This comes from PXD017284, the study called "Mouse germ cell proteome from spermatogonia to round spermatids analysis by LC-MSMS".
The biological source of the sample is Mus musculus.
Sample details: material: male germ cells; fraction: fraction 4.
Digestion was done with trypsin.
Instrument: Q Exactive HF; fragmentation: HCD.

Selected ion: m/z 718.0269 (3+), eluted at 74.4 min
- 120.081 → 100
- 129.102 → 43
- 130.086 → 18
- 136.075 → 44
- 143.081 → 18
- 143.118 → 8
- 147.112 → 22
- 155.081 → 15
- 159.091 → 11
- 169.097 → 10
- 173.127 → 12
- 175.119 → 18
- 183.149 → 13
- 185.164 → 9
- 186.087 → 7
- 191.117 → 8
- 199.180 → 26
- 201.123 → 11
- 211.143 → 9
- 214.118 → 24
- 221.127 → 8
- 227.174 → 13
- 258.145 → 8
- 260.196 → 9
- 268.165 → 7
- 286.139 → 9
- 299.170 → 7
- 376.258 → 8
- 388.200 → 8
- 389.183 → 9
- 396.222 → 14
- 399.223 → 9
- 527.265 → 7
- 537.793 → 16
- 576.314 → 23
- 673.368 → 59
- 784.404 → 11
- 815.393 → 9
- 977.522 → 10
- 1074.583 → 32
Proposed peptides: {"LLDGIQDNYTFAQPGIQMK": "high"}
Calculated monoisotopic mass: 2151.0670 Da
Error: -3.8 ppm
Share of listed intensity explained: 63%
Backbone bonds with an ion: 5 of 18
Protein: TBC1 domain family member 22A (Tbc1d22a, Q8R5A6)
Organism: Mus musculus
Stretches of unproven order: D3-G4, I5-Q13, G15-M18
Ions assigned:
ion	m/z
F immonium	120.08
y6	673.37
Y immonium	136.08
y1-H2O	129.10
a2	199.18
y5	576.31
y1	147.11
y1-NH3	130.09
internal-PG	155.08
internal-QPGI	396.22
b2	227.17
y7-NH3	784.40
b4	399.22
internal-LDG	286.14
y3-NH3	389.18
y3-H2O	388.20
internal-GIQ	299.17
internal-PGI	268.17
internal-PGIQM	527.27